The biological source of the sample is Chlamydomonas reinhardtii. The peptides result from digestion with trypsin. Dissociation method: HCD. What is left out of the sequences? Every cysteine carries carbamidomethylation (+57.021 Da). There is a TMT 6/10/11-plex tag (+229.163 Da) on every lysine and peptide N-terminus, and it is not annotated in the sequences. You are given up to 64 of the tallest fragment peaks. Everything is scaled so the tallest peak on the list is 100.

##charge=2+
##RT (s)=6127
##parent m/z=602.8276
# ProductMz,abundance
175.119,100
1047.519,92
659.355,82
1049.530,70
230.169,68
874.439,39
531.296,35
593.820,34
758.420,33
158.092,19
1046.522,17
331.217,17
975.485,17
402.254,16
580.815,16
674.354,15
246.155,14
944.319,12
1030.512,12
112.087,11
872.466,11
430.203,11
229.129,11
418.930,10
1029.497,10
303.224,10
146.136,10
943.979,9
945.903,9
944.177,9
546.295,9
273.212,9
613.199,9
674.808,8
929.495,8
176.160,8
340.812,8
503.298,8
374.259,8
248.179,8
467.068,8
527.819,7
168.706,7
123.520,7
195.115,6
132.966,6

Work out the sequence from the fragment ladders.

The precursor at m/z 602.8276 with charge 2+ has a neutral mass of 1203.641 Da.

Start at 19.018 (water plus a proton) and follow the y series from the C-terminus:
y1 175.119: +156.101 = R
y2 246.155: +71.036 = A
y ion 546.295: +300.140 = maybe H + Y, or N + W; order not shown
y ion 674.354: +128.059 = Q
y ion 874.439: +200.085 = maybe A + E; order not shown
Mass difference, last y ion to MH+: 330.21 = T with the terminal +229.16

b series from the N-terminal end, starting value H+ (1.007):
b1 331.217: +330.210 = T with the terminal +229.16
b2 402.254: +71.037 = A
b3 531.296: +129.042 = tentatively E
b4 659.355: +128.059 = Q
b5 758.420: +99.065 = V
b6 872.466: +114.046 = N
From the last b ion up to MH+ less water: 314.17 = residues left unassigned

Between the cleavages of b 872.466 and y 246.155, by the precursor mass: 87.03 = S

Result: TA<129.042>QVNSAR, incomplete where a mass is shown.

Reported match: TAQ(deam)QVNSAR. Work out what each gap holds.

129.042 Da is Q(deam), whose residues add up to 129.043.
Its calculated mass is 1203.641 Da, and the precursor gives 1203.641.

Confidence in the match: almost certain
Interpreted peaks:
* 175.119 = y1
* 659.355 = b4
* 230.169 = cleaved tag
* 874.439 = y8
* 531.296 = b3
* 593.820 = prec-18^2+
* 758.420 = b5
* 158.092 = y1-17
* 331.217 = b1
* 402.254 = b2
* 674.354 = y6
* 246.155 = y2
* 112.087 = Imm-R-17
* 872.466 = b6
* 430.203 = y4-17
* 229.129 = y2-17
* 303.224 = a1
* 546.295 = y5
* 503.298 = a3
* 374.259 = a2